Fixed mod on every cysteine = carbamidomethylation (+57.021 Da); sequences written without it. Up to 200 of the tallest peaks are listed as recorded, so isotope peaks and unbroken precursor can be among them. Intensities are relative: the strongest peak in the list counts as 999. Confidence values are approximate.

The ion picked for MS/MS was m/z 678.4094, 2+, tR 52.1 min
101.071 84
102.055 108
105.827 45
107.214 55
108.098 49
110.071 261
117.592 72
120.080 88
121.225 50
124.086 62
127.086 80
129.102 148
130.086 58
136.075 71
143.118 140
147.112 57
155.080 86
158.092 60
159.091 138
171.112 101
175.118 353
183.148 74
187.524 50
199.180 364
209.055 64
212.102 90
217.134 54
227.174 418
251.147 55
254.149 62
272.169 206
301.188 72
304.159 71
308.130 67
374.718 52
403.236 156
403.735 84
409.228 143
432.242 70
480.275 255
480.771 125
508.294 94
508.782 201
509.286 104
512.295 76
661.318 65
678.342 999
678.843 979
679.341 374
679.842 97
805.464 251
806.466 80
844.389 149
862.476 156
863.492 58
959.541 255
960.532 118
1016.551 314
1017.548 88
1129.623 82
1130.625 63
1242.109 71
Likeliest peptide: LLLGPGPSLVHPR [confident, 99%]
Modified residues: none; Calculated mass: 1354.8085 Da; Matched intensity: 48%; Backbone bonds with an ion: 9 of 12; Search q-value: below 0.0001; Species: Nitrospira moscoviensis
Assignments: 175.12: y1 | 272.17: y2 | 409.23: y3 | 508.29: y4 | 805.46: y7 | 403.24: y7²⁺ | 862.48: y8 | 959.54: y9 | 480.28: y9²⁺ | 1016.55: y10 | 508.78: y10²⁺ | 1129.62: y11 | 227.17: b2 | 158.09: y1-NH3 | 199.18: a2 | 127.09: internal-GP-CO | 143.12: internal-LG-CO | 155.08: internal-GP | 171.11: internal-LG | 212.10: internal-GPG | 110.07: immonium H | 403.74: y7²⁺ iso1 | 509.29: y10²⁺ iso1 | 806.47: y7 iso1 | 1017.55: y10 iso1 | 1130.63: y11 iso1

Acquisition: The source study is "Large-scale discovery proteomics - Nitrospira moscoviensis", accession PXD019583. The biological source of the sample is Nitrospira moscoviensis. The sample: run type: fraction series; strain: M-1; genome: NZ_CP011801.1; material: cells; medium: NOB mineral salts medium with nitrite; setting: membrane bioreactor, steady state; extract: soluble protein fraction, high pH reversed-phase fractionated; fraction: high pH fraction 8. Proteins were subjected to digestion with trypsin. Data were collected on Q Exactive.